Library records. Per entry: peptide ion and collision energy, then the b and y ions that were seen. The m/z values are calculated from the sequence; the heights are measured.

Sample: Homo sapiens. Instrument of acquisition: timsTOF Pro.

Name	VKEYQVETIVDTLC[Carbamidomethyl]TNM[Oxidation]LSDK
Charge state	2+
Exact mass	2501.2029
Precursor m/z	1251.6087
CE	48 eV
m/e height assignment
349.172 999 y3+
747.404 947 b6+
824.382 753 y7+
648.335 661 b5+
462.256 649 y4+
723.334 636 y6+
1189.646 571 b10+
977.494 493 b8+
520.277 467 b4+
876.446 389 b7+
609.291 363 y5+
1313.571 285 y11+
984.412 130 y8+
1090.578 130 b9+

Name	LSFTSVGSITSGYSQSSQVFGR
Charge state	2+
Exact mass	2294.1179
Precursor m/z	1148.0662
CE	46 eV
m/e height assignment
536.271 999 b5+
892.477 792 b9+
692.361 735 b7+
379.209 641 y3+
993.525 584 b10+
1215.575 556 y11+
478.277 547 y4+
232.140 500 y2+
606.336 500 y5+
780.400 490 y7+
1158.554 443 y10+
449.239 405 b4+
1302.607 386 y12+
779.393 377 b8+
1080.557 339 b11+
908.458 273 y8+
1403.655 264 y13+
693.368 217 y6+
995.490 198 y9+
1387.674 198 b14+
635.340 122 b6+

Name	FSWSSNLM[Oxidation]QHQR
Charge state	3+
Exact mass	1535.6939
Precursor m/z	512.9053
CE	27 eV
m/e height assignment
558.764 999 y9++
471.732 819 y7++
440.236 763 y3+
303.178 658 y2+
515.248 645 y8++
568.295 583 y4+
695.320 496 y11++
828.414 447 y6+
715.330 440 y5+
414.711 385 y6++
651.804 372 y10++
508.219 366 b4+
1116.521 366 y9+
595.251 329 b5+
421.187 323 b3+
1029.489 310 y8+
942.457 211 y7+
1302.601 180 y10+

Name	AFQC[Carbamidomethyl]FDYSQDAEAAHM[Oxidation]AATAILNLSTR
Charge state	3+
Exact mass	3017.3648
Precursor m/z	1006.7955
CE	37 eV
m/e height assignment
1256.592 999 y23++
1328.594 701 b24++
476.283 557 y4+
590.326 432 y5+
936.468 432 y18++
507.202 413 b4+
1158.488 403 b21++
1000.497 394 y19++
988.579 365 y9+
1125.545 365 y21++
769.297 336 b6+
1336.608 298 y24++
1183.058 259 y22++
703.410 230 y6+
816.494 106 y7+
1044.013 96 y20++

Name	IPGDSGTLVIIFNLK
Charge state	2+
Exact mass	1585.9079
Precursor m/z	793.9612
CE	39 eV
m/e height assignment
747.476 999 y6+
840.446 939 b9+
634.392 764 y5+
521.308 689 y4+
628.294 689 b7+
470.225 666 b5+
374.240 620 y3+
527.246 560 b6+
383.193 469 b4+
953.530 454 b10+
1066.614 431 b11+
741.378 424 b8+
1117.698 424 y10+
959.629 386 y8+
1060.677 340 y9+
846.545 265 y7+
1473.831 182 y14+
1213.683 174 b12+
1327.726 166 b13+
1376.778 98 y13+
1204.730 91 y11+

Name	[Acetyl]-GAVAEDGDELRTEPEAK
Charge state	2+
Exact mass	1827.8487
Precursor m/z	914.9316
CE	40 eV
m/e height assignment
270.145 999 b3+
830.437 516 y7+
341.182 438 b4+
674.336 406 y6+
757.300 406 b8+
642.273 400 b7+
470.225 322 b5+
444.245 297 y4+
1187.590 290 y10+
1488.681 284 y13+
1611.713 258 b15+
943.521 200 y8+
1155.528 200 b11+
573.288 193 y5+
1244.612 174 y11+
886.342 148 b9+
1359.639 129 y12+
1072.563 64 y9+
1385.618 64 b13+

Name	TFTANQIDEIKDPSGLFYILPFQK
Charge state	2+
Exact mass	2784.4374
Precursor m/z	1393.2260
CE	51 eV
m/e height assignment
632.377 999 y5+
745.461 623 y6+
1524.810 564 y13+
1133.547 552 b10+
1020.463 540 b9+
519.293 411 y4+
776.394 411 b7+
249.123 353 b2+
1409.783 247 y12+

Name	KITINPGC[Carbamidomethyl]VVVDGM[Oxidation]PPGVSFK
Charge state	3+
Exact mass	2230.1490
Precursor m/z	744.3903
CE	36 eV
m/e height assignment
731.409 999 y7+
439.726 861 y8++
366.208 723 y7++
983.534 634 b9+
525.750 609 y10++
570.361 609 b5+
884.466 593 b8+
575.284 585 y11++
648.853 495 b12++
935.466 495 y9+
724.435 382 b7+
492.271 374 b9++
634.356 349 y6+
831.405 325 y16++
1149.561 235 y11+
1050.492 187 y10+
1082.603 171 b10+

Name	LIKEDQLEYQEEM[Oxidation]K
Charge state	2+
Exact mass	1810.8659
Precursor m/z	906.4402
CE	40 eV
m/e height assignment
599.340 999 b5+
1457.610 793 y11+
969.525 659 b8+
484.313 556 b4+
1085.482 474 y8+
552.233 412 y4+
727.398 299 b6+
423.191 278 y3+
355.270 268 b3+
843.355 134 y6+
1585.705 134 y12+
840.483 124 b7+
972.398 124 y7+